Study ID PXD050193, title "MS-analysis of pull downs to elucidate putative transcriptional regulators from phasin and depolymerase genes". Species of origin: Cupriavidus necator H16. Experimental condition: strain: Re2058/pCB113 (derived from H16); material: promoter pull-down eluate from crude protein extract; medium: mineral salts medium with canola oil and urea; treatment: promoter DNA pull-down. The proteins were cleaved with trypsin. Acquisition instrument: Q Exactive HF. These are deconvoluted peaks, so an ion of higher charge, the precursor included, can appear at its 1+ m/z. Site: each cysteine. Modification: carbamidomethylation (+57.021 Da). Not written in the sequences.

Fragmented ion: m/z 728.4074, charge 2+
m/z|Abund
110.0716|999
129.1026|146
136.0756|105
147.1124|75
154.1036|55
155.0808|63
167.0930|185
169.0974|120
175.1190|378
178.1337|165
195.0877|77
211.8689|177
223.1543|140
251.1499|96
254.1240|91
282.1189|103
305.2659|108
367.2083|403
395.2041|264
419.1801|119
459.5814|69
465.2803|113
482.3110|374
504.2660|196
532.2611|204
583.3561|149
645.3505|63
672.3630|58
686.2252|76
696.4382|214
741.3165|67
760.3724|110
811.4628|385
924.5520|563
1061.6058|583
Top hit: ISGHHLDITPPLR, 0.99
Modifications: none
Formula: C65H106N20O18
Calculated mass: 1454.7994 Da
Precursor error: +0.6 ppm
Bond coverage: 7 of 12
Protein: Ribosome hibernation promoting factor (hpf, P28613)
Protein's organism: Cupriavidus necator
Marked peaks: 110.0716 [imm H], 167.0930 [internal-GH-CO], 175.1190 [y1], 195.0877 [internal-GH], 223.1543 [internal-HL-CO], 251.1499 [internal-HL], 282.1189 [internal-SGH], 367.2083 [a4], 395.2041 [b4], 419.1801 [internal-SGHH], 465.2803 [y4-NH3], 482.3110 [y4], 504.2660 [a5], 532.2611 [b5], 583.3561 [y5], 645.3505 [b6], 696.4382 [y6], 760.3724 [b7], 811.4628 [y7], 924.5520 [y8], 1061.6058 [y9]